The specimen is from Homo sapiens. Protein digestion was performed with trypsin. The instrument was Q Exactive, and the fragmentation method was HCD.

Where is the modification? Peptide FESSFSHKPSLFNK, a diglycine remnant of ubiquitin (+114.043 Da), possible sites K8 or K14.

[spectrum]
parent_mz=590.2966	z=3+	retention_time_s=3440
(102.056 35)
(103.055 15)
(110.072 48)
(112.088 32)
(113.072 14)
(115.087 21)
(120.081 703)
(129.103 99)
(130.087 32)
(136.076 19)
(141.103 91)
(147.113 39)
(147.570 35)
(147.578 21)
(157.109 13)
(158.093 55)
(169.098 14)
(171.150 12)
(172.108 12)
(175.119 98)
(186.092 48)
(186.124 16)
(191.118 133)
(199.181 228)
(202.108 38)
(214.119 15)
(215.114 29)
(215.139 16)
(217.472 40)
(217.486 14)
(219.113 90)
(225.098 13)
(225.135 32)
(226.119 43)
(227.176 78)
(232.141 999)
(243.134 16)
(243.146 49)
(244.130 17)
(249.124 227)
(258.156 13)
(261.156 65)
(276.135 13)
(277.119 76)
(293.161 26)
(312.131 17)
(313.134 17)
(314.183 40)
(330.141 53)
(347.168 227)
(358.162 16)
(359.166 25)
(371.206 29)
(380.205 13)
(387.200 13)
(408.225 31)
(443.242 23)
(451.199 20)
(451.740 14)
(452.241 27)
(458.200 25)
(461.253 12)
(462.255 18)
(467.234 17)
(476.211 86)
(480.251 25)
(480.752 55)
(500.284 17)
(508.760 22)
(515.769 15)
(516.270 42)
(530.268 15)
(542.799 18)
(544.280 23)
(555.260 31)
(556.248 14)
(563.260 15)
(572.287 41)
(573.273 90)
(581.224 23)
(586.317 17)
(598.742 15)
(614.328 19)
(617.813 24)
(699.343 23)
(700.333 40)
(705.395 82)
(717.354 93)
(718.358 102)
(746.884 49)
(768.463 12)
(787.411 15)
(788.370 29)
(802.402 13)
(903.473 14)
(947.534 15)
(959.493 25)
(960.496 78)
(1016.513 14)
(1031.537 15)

Compatible with y1 at 147.113, y3 at 408.225 and y6 at 705.395: K8. Not compatible: K14. FESSFSHK[GG]PSLFNK, modified at K8.

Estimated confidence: 99%
Fragment matches: 147.11 y1 | 261.16 y2 | 408.23 y3 | 705.40 y6 | 947.53 y7 | 542.80 y8++ | 586.32 y9++ | 746.88 y12++ | 277.12 b2 | 129.10 y1-H2O | 130.09 y1-NH3 | 243.15 y2-H2O | 244.13 y2-NH3 | 802.40 y13-H2O++ | 249.12 a2 | 467.23 internal SHK[GG] | 102.06 Imm-E | 110.07 Imm-H | 120.08 Imm-F